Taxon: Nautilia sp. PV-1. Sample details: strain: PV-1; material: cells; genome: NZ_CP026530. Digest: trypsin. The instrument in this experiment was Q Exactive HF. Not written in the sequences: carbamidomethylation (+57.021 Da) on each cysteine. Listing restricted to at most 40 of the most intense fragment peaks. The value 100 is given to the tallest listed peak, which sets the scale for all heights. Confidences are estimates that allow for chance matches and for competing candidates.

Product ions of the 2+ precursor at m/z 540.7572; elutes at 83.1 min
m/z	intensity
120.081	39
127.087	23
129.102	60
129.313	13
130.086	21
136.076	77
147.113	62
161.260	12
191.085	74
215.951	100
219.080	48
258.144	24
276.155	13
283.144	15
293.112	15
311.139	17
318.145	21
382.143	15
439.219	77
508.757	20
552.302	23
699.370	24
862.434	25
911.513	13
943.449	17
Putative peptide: M(ox)AYFIYEK, 99%
Elemental formula: C52H73N9O14S; Mass error: +0.1 ppm; Source protein: Malate dehydrogenase (mdh, B9L5I9); Location: 153-160
Interpreted peaks: y3 439.219; Y immonium 136.076; a2 191.085; y1 147.113; y1-H2O 129.102; b2 219.080; F immonium 120.081; y6 862.434; y5 699.370; y2-H2O 258.144; y4 552.302; b3-CH4SO 318.145; y1-NH3 130.086; prec-CH4SO²⁺ 508.757; int YF 311.139; b3 382.143; int YF-CO 283.144; int YE 293.112; y2 276.155